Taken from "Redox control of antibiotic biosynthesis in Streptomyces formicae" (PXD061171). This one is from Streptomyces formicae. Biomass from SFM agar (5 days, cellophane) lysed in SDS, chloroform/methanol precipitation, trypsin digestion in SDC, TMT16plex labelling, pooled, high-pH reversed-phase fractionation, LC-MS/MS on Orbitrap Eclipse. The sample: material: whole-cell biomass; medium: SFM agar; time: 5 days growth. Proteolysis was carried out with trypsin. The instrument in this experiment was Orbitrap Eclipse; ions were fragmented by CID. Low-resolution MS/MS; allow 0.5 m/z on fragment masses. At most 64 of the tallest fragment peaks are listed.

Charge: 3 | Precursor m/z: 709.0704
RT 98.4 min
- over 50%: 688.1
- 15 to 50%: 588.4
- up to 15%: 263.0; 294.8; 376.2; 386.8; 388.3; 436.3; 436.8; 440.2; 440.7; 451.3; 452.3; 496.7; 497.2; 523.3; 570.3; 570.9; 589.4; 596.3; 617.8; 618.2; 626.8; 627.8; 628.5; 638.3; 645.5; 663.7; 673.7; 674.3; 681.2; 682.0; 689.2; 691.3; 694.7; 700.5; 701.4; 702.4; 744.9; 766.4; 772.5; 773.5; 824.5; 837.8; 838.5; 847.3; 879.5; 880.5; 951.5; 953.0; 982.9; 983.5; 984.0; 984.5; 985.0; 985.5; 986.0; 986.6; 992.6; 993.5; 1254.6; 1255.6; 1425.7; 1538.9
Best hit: [TMTpro]-AFDQLLM[Oxidation]DVALHK[TMTpro]
Match confidence: almost certain, 99%
Mods: a TMTpro tag on the N-terminus, oxidation on M7 and a TMTpro tag on K13; Monoisotopic mass: 2124.1898 Da; Matched intensity: 30%; Bonds covered: 12 of 12; From protein: 1-deoxy-D-xylulose-5-phosphate synthase (dxs, A0A291QIA1); Neutral mass: 2124.189 Da
Matched peaks:
451.3: y(1)+ +K[TMTpro]
588.4: y(2)+ +H
294.8: y(2)++
701.4: y(3)+ +L
772.5: y(4)+ +A
386.8: y(4)++
436.3: y(5)++ +V
986.6: y(6)+ +D
376.2: b(1)+ +[TMTpro]-A
523.3: b(2)+ +F
638.3: b(3)+ +D
766.4: b(4)+ +Q
879.5: b(5)+ +L
992.6: b(6)+ +L
627.8: b(8)++ +M[Oxidation]D
452.3: y(1)+ M+1
589.4: y(2)+ M+1
773.5: y(4)+ M+1
880.5: b(5)+ M+1
993.5: b(6)+ M+1